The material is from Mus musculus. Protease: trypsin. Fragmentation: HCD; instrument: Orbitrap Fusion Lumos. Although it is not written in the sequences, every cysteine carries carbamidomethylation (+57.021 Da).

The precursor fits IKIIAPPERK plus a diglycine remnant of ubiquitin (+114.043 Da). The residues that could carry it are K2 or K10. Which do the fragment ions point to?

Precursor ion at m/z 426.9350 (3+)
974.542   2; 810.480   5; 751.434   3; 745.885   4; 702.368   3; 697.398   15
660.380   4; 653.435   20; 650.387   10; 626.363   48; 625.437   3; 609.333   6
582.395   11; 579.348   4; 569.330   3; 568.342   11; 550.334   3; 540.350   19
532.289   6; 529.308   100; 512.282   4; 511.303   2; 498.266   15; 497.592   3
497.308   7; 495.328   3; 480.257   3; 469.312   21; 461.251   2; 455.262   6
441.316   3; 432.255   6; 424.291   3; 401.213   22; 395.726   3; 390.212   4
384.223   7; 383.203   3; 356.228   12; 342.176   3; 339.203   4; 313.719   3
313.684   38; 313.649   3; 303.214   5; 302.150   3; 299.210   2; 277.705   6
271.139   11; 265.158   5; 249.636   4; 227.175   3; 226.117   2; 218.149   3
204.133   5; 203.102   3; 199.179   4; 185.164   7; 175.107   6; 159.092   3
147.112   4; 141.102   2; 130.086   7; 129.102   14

The modification is located at K2, i.e. IK[GG]IIAPPERK. Evidence: y5 2+ at 313.684, y4 at 529.308 and y5 at 626.363. Fits K2. Does not fit K10.

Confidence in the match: 0.99
Labelled peaks:
mz,ion
147.112,y1
303.214,y2
432.255,y3
529.308,y4
265.158,y4 2+
626.363,y5
313.684,y5 2+
697.398,y6
810.480,y7
356.228,b2
469.312,b3
582.395,b4
653.435,b5
129.102,y1-H2O
130.086,y1-NH3
511.303,y4-H2O
512.282,y4-NH3
609.333,y5-NH3
339.203,b2-NH3
441.316,a3
625.437,a5
199.179,int II-CO
227.175,int II
383.203,int PER
480.257,int PPER
540.350,int K[GG]IIA
Likely also present: VLSGEDKSNIKAAWGK, 4+, precursor 426.48. Ions: y2 204.133, y3 390.212, y4 461.251, y5 532.289, y6 660.380, y9 974.542